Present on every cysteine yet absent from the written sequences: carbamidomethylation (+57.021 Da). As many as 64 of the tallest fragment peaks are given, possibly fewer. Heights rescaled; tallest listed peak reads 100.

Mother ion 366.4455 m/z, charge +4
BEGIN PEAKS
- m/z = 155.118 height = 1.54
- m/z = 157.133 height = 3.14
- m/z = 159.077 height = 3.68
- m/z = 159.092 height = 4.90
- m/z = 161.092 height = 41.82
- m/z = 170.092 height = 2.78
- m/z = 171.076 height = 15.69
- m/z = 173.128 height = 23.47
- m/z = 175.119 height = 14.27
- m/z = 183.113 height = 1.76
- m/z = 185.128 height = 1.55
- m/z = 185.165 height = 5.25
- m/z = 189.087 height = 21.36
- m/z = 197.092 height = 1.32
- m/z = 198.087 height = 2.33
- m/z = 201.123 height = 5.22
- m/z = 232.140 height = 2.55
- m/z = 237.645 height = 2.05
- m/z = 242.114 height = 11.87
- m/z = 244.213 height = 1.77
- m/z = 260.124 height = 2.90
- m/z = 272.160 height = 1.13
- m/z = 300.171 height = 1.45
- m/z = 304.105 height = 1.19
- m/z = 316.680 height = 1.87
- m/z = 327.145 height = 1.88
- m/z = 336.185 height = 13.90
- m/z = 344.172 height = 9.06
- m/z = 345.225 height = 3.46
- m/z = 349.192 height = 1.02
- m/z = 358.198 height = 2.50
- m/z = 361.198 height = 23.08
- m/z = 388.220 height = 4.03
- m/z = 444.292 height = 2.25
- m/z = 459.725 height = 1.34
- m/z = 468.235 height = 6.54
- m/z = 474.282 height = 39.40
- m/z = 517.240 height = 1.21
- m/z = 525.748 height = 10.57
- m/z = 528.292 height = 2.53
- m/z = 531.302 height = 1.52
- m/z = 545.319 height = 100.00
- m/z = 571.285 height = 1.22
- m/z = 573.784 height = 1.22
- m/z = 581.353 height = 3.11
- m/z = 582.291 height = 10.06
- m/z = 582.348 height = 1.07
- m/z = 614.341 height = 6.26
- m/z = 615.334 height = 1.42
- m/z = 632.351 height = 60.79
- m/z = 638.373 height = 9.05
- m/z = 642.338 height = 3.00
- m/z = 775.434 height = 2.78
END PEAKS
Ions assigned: a2 at 173.13 | y1 at 175.12 | b2-H2O at 183.11 | b2 at 201.12 | y2 at 232.14 | y3 at 345.23 | y7 2+ at 388.22 | y4 at 444.29 | y8-NH3 2+ at 459.73 | y8 2+ at 468.24 | y9-NH3 2+ at 517.24 | y9 2+ at 525.75 | y5 at 581.35 | y10 2+ at 582.29 | y6 at 638.37 | y7 at 775.43
Top candidate: VTVIDCHGHVLGR - firm
PTMs: only the fixed ones
Formula: C62H103N21O18S
Theoretical neutral mass: 1461.7511 Da
Error: +1.2 ppm
Bond coverage: 11 of 12
Protein's organism: Entamoeba histolytica
Neutral mass: 1461.753 Da

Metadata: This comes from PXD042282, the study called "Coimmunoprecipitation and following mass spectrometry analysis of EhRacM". Taxon: Entamoeba histolytica HM-1:IMSS. Sample conditions: strain: HM-1:IMSS; material: trophozoites; genotype: empty vector (pEhEx-HA mock); treatment: DSP crosslinking; medium: BIS medium; extract: anti-HA co-immunoprecipitation eluate. Digestion of the proteins employed trypsin. These spectra were measured on Orbitrap Fusion Lumos.